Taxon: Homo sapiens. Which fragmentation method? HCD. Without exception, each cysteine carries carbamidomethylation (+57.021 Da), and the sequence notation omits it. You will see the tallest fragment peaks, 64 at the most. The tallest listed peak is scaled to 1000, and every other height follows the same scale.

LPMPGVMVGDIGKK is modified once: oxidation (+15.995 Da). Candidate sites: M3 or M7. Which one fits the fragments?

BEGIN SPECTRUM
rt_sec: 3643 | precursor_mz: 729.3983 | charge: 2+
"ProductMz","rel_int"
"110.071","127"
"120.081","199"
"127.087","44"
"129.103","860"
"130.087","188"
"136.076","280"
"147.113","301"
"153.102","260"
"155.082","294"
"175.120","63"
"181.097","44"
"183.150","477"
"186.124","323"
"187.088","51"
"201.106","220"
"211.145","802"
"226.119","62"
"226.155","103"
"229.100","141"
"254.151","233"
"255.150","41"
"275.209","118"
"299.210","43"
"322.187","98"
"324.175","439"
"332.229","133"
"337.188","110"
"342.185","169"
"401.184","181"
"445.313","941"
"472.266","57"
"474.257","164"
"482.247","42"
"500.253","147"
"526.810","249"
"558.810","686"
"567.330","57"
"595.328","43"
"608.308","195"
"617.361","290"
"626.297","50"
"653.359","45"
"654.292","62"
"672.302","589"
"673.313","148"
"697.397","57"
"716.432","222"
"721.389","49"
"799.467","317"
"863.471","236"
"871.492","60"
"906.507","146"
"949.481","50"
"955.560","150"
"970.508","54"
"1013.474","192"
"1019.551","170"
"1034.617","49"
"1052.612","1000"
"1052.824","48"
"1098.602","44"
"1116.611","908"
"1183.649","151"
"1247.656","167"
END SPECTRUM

Putting the modification on M7 matches y11++ at 558.810, y8 at 863.471 and y11 at 1116.611; putting it on M3 does not. The modification is placed on M7, which gives LPMPGVM[Oxidation]VGDIGKK.

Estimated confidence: near certain
Peak assignments:
- 147.11: y1
- 275.21: y2
- 332.23: y3
- 445.31: y4
- 617.36: y6
- 716.43: y7
- 863.47: y8
- 1019.55: y10
- 1116.61: y11
- 558.81: y11++
- 1247.66: y12
- 211.15: b2
- 342.19: b3
- 595.33: b6
- 1013.47: b10
- 129.10: y1-H2O
- 130.09: y1-NH3
- 799.47: y8-CH4SO
- 955.56: y10-CH4SO
- 1052.61: y11-CH4SO
- 1098.60: y11-H2O
- 526.81: y11-CH4SO++
- 1183.65: y12-CH4SO
- 324.18: b3-H2O
- 949.48: b10-CH4SO
- 183.15: a2
- 567.33: a6
- 697.40: precursor-CH4SO++
- 127.09: int PG-CO
- 155.08: int PG
- 186.12: int GK
- 201.11: int PM-CO
- 229.10: int PM
- 254.15: int PGV
- 299.21: int IGK
- 401.18: int PGVM[Oxidation]
- 482.25: int PMPGV
- 500.25: int PGVM[Oxidation]V